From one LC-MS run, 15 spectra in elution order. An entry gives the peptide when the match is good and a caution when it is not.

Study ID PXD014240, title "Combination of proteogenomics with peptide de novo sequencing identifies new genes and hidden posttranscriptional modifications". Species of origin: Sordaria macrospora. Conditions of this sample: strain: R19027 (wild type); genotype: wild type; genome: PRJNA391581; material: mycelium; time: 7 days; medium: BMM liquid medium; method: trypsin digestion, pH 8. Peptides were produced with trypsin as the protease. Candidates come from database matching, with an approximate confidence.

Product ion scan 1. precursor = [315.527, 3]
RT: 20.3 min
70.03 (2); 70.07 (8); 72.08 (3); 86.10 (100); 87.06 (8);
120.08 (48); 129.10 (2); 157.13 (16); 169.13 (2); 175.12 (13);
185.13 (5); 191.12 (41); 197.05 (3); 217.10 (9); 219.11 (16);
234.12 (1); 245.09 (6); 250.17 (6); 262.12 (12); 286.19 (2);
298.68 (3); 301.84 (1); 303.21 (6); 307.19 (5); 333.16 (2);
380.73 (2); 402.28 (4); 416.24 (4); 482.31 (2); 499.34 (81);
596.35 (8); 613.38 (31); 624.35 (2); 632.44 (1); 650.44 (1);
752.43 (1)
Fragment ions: 175.12: y1, 303.21: y2, 402.28: y3, 499.34: y4, 250.17: y4^2, 613.38: y5, 307.19: y5^2, 380.73: y6^2, 416.24: y7^2, 185.13: b2, 286.19: y2-NH3, 482.31: y4-NH3, 596.35: y5-NH3, 298.68: y5-NH3^2, 624.35: b6-H2O, 157.13: a2, 191.12: internal-AF-CO, 219.11: internal-AF, 234.12: internal-FN-CO, 262.12: internal-FN, 333.16: internal-AFN, 70.07: Imm-P, 72.08: Imm-V, 86.10: Imm-L/I, 87.06: Imm-N, 120.08: Imm-F
Putative IDs:
1) LAFNPVKR [99%]
Cleavage: one end was not made by the enzyme; Order not shown by the fragments: none

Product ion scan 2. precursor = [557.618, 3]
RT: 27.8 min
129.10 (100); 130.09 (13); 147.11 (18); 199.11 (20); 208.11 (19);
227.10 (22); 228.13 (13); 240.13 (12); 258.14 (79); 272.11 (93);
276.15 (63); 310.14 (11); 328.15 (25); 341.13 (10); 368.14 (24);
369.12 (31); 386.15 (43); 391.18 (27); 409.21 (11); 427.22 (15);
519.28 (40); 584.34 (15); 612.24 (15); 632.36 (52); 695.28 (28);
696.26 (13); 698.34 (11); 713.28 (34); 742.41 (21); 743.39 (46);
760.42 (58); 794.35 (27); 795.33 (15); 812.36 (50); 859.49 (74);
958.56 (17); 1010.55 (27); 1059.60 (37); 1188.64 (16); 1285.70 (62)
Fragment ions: 147.11: y1, 276.15: y2, 391.18: y3, 519.28: y4, 632.36: y5, 760.42: y6, 859.49: y7, 958.56: y8, 1059.60: y9, 1188.64: y10, 1285.70: y11, 272.11: b2, 386.15: b3, 612.24: b5, 713.28: b6, 812.36: b7, 698.34: b12^2, 129.10: y1-H2O, 130.09: y1-NH3, 258.14: y2-H2O, 742.41: y6-H2O, 743.39: y6-NH3, 368.14: b3-H2O, 369.12: b3-NH3, 695.28: b6-H2O, 696.26: b6-NH3, 794.35: b7-H2O, 795.33: b7-NH3, 228.13: internal-VQ, 310.14: internal-PET-H2O, 328.15: internal-PET, 427.22: internal-PETV
Putative IDs:
1) C(pyrocam)KNPETVVQIKDEK [75%]

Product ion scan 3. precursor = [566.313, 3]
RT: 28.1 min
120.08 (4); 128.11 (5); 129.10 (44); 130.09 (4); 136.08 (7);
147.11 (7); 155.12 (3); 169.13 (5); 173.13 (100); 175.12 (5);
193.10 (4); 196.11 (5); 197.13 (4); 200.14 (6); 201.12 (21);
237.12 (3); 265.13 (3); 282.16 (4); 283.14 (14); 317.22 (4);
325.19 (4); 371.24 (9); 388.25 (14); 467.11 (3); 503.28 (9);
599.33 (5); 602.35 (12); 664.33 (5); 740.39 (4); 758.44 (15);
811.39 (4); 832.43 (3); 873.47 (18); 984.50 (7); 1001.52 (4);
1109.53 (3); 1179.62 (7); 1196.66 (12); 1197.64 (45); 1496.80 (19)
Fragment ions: 147.11: y1, 317.22: y3, 388.25: y4, 503.28: y5, 602.35: y6, 758.44: y8, 873.47: y9, 1001.52: y10, 1197.64: y12, 1496.80: y15, 201.12: b2, 129.10: y1-H2O, 130.09: y1-NH3, 984.50: y10-NH3, 740.39: y15-NH3^2, 173.13: a2, 169.13: internal-PV-CO, 197.13: internal-PV, 325.19: internal-PVQ
Putative IDs:
1) TVNGKPVQN(deam)GVVDAGLK [99%]
Order not shown by the fragments: T1-V2, N3-K5, P6-V7, G10-V11, G15-L16

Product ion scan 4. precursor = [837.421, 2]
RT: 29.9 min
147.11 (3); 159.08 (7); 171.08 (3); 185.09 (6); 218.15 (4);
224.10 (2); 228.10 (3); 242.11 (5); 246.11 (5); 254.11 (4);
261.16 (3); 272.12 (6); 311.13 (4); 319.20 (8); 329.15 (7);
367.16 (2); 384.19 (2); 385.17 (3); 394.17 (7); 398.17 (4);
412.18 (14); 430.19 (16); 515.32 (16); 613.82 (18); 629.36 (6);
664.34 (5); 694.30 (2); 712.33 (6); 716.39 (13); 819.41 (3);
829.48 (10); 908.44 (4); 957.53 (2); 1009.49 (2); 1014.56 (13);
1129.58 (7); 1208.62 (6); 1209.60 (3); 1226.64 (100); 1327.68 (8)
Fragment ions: 147.11: y1, 218.15: y2, 319.20: y3, 515.32: y5, 629.36: y6, 716.39: y7, 829.48: y8, 1014.56: y10, 1129.58: y11, 1226.64: y12, 613.82: y12^2, 1327.68: y13, 664.34: y13^2, 159.08: b2, 246.11: b3, 1208.62: y12-H2O, 1209.60: y12-NH3, 228.10: b3-H2O, 329.15: b4-H2O, 430.19: b5-H2O, 398.17: internal-PDGQ
Putative IDs:
1) SASTTPDGQLSNPVTAK [99%]
Cleavage: one end was not made by the enzyme; Order not shown by the fragments: S1-A2, G8-Q9, P13-V14

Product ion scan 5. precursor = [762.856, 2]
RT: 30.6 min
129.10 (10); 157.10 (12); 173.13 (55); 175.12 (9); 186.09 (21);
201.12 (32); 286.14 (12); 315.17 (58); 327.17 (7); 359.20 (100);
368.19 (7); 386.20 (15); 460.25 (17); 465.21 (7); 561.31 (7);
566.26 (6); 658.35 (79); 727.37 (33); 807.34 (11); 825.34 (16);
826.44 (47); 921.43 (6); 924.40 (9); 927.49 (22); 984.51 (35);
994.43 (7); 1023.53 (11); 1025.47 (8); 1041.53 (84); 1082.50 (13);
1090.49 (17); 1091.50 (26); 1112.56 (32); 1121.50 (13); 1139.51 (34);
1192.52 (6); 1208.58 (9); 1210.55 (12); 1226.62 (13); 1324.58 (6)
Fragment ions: 175.12: y1, 359.20: y3, 460.25: y4, 658.35: y6, 1025.47: y9, 1082.50: y10, 1139.51: y11, 1210.55: y12, 1324.58: y13, 201.12: b2, 315.17: b3, 386.20: b4, 727.37: y7-H3PO4, 807.34: y7-H2O, 826.44: y8-H3PO4, 927.49: y9-H3PO4, 984.51: y10-H3PO4, 1041.53: y11-H3PO4, 1121.50: y11-H2O, 1112.56: y12-H3PO4, 1226.62: y13-H3PO4, 368.19: b4-H2O, 173.13: a2, 186.09: internal-NA, 286.14: internal-TPS
Putative IDs:
1) SLNAGGTVS(ph)PTTPSR [99%]
Order not shown by the fragments: S1-L2, T7-S9, P10-T11, P13-S14

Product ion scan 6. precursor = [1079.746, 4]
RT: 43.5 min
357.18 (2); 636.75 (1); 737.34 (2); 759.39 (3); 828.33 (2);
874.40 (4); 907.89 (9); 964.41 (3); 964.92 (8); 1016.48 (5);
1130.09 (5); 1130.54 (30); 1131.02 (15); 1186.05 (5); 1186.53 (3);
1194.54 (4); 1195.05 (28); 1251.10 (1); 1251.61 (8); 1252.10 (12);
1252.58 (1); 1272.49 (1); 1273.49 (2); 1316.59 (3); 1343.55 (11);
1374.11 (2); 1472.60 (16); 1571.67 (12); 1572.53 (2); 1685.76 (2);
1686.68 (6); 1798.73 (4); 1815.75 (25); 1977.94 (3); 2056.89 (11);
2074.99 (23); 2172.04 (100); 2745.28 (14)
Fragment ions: 759.39: y6, 874.40: y7, 1977.94: y18, 2074.99: y19, 2172.04: y20, 1194.54: y22^2, 1251.10: y23^2, 828.33: b7, 636.75: b11^2, 1343.55: b12, 1472.60: b13, 1571.67: b14, 907.89: b16^2, 964.41: b17^2, 2056.89: b18, 1186.05: y22-NH3^2, 1252.58: b23-H2O^2, 357.18: internal-NEL, 964.92: b17^2 isotope, 1251.61: y23^2 isotope
Putative IDs:
1) SYSESHHSQTQAEVNELESPPPSYEAAVIGTDDRNQEGR as its M+1 isotope [90%]
Order not shown by the fragments: S1-H7, S8-Q11, N15-E16, P22-D32, R34-R39

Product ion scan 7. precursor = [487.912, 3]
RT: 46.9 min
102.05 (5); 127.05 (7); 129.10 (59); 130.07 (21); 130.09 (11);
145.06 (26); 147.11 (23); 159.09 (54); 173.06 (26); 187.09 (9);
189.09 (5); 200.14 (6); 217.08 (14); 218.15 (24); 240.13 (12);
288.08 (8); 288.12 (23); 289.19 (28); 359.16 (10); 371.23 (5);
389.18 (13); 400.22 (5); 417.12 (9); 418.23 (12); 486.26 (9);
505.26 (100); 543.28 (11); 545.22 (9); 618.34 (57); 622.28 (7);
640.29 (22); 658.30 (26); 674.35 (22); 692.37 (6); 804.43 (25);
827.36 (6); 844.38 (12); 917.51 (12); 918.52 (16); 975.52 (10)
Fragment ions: 147.11: y1, 218.15: y2, 289.19: y3, 418.23: y4, 505.26: y5, 618.34: y6, 804.43: y7, 917.51: y8, 173.06: b2, 288.08: b3, 417.12: b4, 545.22: b5, 658.30: b6, 844.38: b7, 129.10: y1-H2O, 130.09: y1-NH3, 200.14: y2-H2O, 400.22: y4-H2O, 640.29: b6-H2O, 145.06: a2, 189.09: internal-SE-CO, 217.08: internal-SE, 288.12: internal-SEA, 359.16: internal-SEAA, 371.23: internal-EKL, 486.26: internal-DEKL, 102.05: Imm-E, 159.09: Imm-W
Putative IDs:
1) N(deam)GDEKLWLSEAAK [95%]
Order not shown by the fragments: N1-G2

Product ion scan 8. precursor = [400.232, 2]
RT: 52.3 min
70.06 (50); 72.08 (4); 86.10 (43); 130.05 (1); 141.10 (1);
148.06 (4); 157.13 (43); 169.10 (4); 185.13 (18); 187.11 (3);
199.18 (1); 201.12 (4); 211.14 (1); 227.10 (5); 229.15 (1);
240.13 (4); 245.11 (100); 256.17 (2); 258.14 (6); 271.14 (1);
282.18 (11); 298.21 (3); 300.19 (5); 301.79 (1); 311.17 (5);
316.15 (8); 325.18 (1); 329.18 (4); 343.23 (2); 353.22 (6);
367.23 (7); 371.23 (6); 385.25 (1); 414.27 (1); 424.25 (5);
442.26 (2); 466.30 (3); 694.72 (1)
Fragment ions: 148.06: y1, 245.11: y2, 316.15: y3, 185.13: b2, 298.21: b3, 385.25: b4, 130.05: y1-H2O, 227.10: y2-H2O, 367.23: b4-H2O, 466.30: b5-H2O, 157.13: a2, 141.10: internal-AP-CO, 169.10: internal-AP, 187.11: internal-SV, 201.12: internal-IS, 240.13: internal-SVA-H2O, 258.14: internal-SVA, 282.18: internal-ISV-H2O, 300.19: internal-ISV, 371.23: internal-ISVA, 70.06: Imm-P, 72.08: Imm-V, 86.10: Imm-L/I
Putative IDs:
1) ALISVAPE [99%]
Cleavage: one end was not made by the enzyme; Order not shown by the fragments: A1-L2

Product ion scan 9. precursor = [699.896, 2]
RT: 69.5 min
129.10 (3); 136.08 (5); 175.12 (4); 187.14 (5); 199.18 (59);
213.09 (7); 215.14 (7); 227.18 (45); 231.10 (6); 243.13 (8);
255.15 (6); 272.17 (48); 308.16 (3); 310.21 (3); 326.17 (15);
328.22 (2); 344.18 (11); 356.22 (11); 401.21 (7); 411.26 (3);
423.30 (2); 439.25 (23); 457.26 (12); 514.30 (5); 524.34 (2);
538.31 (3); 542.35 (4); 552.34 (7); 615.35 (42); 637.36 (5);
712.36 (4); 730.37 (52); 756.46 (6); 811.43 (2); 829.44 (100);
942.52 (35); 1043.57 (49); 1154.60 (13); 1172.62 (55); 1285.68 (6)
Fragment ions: 175.12: y1, 272.17: y2, 401.21: y3, 514.30: y4, 615.35: y5, 730.37: y6, 829.44: y7, 942.52: y8, 1043.57: y9, 1172.62: y10, 227.18: b2, 356.22: b3, 457.26: b4, 255.15: y2-NH3, 712.36: y6-H2O, 811.43: y7-H2O, 1154.60: y10-H2O, 439.25: b4-H2O, 552.34: b5-H2O, 199.18: a2, 328.22: a3, 187.14: internal-TI-CO, 213.09: internal-ET-H2O, 215.14: internal-TI, 231.10: internal-ET, 243.13: internal-LE, 326.17: internal-LET-H2O, 344.18: internal-LET
Putative IDs:
1) ILETIVDTIEPR [99%]
Cleavage: one end was not made by the enzyme; Order not shown by the fragments: none

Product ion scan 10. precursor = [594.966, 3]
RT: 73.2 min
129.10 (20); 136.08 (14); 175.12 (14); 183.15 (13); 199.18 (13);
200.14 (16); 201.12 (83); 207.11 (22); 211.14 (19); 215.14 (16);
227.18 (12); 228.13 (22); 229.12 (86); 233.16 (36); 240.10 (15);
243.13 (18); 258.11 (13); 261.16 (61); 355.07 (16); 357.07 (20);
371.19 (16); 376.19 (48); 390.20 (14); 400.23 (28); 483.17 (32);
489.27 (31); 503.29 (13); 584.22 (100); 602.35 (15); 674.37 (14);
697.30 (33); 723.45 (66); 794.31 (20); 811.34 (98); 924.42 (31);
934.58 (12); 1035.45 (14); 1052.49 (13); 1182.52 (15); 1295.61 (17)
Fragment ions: 261.16: y2, 483.17: y3, 584.22: y4, 697.30: y5, 811.34: y6, 924.42: y7, 1052.49: y8, 229.12: b2, 376.19: b3, 489.27: b4, 602.35: b5, 129.10: y1-H2O, 794.31: y6-NH3, 1035.45: y8-NH3, 201.12: a2, 199.18: internal-LL-CO, 200.14: internal-IN-CO, 215.14: internal-IT, 227.18: internal-LL, 228.13: internal-IN, 240.10: internal-EQ-H2O, 243.13: internal-LE, 258.11: internal-EQ, 371.19: internal-LEQ, 390.20: internal-EFL, 503.29: internal-EFLL
Putative IDs:
1) VEFLLEQINITC(cys)NK [90%]
Order not shown by the fragments: V1-E2, N13-K14

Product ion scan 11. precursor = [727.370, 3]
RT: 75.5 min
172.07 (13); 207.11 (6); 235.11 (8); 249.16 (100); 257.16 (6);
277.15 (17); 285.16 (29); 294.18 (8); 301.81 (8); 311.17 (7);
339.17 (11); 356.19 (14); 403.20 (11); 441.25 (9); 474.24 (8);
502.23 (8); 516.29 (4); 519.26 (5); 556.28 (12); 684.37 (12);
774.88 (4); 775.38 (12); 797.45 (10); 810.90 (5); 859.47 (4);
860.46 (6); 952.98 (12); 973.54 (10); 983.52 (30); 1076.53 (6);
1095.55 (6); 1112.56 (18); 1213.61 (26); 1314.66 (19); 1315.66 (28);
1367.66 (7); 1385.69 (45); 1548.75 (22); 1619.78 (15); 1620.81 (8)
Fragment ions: 294.18: y2, 441.25: y3, 556.28: y4, 684.37: y5, 797.45: y6, 983.52: y8, 1112.56: y9, 1213.61: y10, 1314.66: y11, 1385.69: y12, 1548.75: y13, 774.88: y13^2, 1619.78: y14, 277.15: b2, 249.16: a2, 172.07: internal-GN, 207.11: internal-AY-CO, 235.11: internal-AY, 285.16: internal-IGN, 356.19: internal-GNLA, 1315.66: y11 isotope
Putative IDs:
1) YIGNLAYATTEGELKDFFK [99%]
Cleavage: one end was not made by the enzyme; Order not shown by the fragments: Y1-I2, G3-L5, G12-E13, F18-K19

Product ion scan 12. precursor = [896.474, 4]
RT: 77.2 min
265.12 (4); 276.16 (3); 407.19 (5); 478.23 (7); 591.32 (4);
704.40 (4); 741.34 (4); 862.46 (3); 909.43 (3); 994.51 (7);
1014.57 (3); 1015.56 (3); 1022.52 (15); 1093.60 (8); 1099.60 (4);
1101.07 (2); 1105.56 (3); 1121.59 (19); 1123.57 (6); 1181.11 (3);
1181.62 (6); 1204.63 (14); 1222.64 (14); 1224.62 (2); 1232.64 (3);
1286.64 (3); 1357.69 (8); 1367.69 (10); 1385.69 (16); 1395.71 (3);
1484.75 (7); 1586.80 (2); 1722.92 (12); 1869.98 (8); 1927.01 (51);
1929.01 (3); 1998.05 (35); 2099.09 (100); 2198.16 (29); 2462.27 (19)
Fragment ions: 276.16: y2, 407.19: y3, 478.23: y4, 591.32: y5, 704.40: y6, 1014.57: y9, 1722.92: y15, 1869.98: y16, 1927.01: y17, 1998.05: y18, 2099.09: y19, 2198.16: y20, 1181.11: y21^2, 2462.27: y22, 741.34: b6, 909.43: b8, 1022.52: b9, 1121.59: b10, 1222.64: b11, 1385.69: b12, 1484.75: b13, 1204.63: b11-H2O, 1367.69: b12-H2O, 1093.60: a10, 1357.69: a12, 265.12: internal-TY
Putative IDs:
1) C(pyrocam)KAQNRPALVTYVTAGFPRPEQTPNVLLAMEK [65%]

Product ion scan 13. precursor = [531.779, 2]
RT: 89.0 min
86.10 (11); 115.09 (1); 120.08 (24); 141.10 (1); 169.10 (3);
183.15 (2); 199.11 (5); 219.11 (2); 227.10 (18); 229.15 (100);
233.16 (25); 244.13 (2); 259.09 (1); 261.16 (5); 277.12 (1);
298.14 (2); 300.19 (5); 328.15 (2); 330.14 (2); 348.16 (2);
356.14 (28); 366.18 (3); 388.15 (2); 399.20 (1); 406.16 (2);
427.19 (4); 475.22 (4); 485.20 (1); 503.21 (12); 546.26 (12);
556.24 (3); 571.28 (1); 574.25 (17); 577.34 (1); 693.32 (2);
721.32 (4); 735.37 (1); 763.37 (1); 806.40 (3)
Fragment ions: 229.15: y2, 300.19: y3, 261.16: b2, 763.37: b6, 233.16: a2, 735.37: a6, 141.10: internal-AP-CO, 169.10: internal-AP, 199.11: internal-PE-CO, 219.11: internal-FA, 227.10: internal-PE, 259.09: internal-EE, 277.12: internal-EF, 330.14: internal-EFA-H2O, 348.16: internal-EFA, 356.14: internal-PEE, 388.15: internal-EEF-H2O, 406.16: internal-EEF, 503.21: internal-PEEF, 574.25: internal-PEEFA, 86.10: Imm-L/I, 120.08: Imm-F
Putative IDs:
1) FLPEEFAPL [30%]

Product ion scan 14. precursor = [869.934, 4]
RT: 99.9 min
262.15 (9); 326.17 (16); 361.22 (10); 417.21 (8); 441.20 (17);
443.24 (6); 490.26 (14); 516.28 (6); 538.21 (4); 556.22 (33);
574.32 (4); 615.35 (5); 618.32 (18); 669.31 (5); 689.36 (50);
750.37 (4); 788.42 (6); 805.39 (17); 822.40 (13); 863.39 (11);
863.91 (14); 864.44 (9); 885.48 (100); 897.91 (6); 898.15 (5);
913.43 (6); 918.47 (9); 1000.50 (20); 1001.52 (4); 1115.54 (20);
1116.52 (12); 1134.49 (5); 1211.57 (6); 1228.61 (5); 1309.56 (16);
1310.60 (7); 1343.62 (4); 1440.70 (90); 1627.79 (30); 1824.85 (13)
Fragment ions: 262.15: y2, 361.22: y3, 490.26: y4, 618.32: y5, 689.36: y6, 788.42: y7, 885.48: y8, 443.24: y8^2, 1000.50: y9, 1115.54: y10, 1228.61: y11, 1343.62: y12, 1440.70: y13, 1309.56: b11, 863.39: b15^2, 1824.85: b16, 1627.79: b15-H3PO4, 1116.52: b20-NH3^2, 326.17: internal-LPD, 417.21: internal-PTFA, 441.20: internal-PDLD, 516.28: internal-PTFAV, 556.22: internal-PDLDD, 615.35: internal-PTFAVV
Putative IDs:
1) TTDQVS(ph)VDQRVPTFAVVLPDLDDPVAQEVSR [35%]
2) T(ph)TDQVSVDQRVPTFAVVLPDLDDPVAQEVSR [30%]
3) TT(ph)DQVSVDQRVPTFAVVLPDLDDPVAQEVSR [15%]

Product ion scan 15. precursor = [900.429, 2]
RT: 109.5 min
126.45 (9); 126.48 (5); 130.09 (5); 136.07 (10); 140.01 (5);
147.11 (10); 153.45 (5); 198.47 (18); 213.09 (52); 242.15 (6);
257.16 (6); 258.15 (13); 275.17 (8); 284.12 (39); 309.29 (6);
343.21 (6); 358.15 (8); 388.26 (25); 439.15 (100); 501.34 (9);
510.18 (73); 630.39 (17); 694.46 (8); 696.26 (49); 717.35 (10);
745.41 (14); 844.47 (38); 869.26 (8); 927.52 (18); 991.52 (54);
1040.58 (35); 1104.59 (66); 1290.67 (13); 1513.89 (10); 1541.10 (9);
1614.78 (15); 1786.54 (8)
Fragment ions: 147.11: y1, 275.17: y2, 388.26: y3, 501.34: y4, 630.39: y5, 745.41: y6, 844.47: y7, 991.52: y8, 1104.59: y9, 1290.67: y10, 439.15: b4, 510.18: b5, 696.26: b6, 130.09: y1-NH3, 258.15: y2-NH3, 213.09: internal-DP, 242.15: internal-LQ, 284.12: internal-PDA
Putative IDs:
1) (pyro)-EDPDAWLM(ox)VDEILQK [75%]